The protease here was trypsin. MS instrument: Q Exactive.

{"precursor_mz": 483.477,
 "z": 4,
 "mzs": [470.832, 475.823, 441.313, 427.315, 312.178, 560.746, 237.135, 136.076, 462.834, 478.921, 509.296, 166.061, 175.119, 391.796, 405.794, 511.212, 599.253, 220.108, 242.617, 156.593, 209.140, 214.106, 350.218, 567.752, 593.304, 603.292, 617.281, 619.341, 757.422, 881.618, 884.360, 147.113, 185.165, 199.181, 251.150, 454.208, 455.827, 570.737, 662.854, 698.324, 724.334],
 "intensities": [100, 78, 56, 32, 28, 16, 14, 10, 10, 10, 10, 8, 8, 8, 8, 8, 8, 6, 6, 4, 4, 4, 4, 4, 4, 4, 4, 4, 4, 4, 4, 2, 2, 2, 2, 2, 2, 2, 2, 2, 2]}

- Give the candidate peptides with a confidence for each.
  VHLENMGSHDIVDGN(+0.98)HR
Assignment confidence: near certain
Alternatives: n/a

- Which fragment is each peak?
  [(175.119, "y_1 +R"), (312.178, "y_2 +H"), (156.593, "y_2++"), (214.106, "y_3++ +N(+0.98)"), (242.617, "y_4++ +G"), (599.253, "y_5 +D"), (698.324, "y_6 +V"), (237.135, "b_2 +VH"), (350.218, "b_3 +L"), (593.304, "b_5 +EN"), (560.746, "b_10++"), (209.140, "a_2")]

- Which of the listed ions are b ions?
  b2, b3, b5 and b10.

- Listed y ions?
  y1, y2, y3, y4, y5 and y6.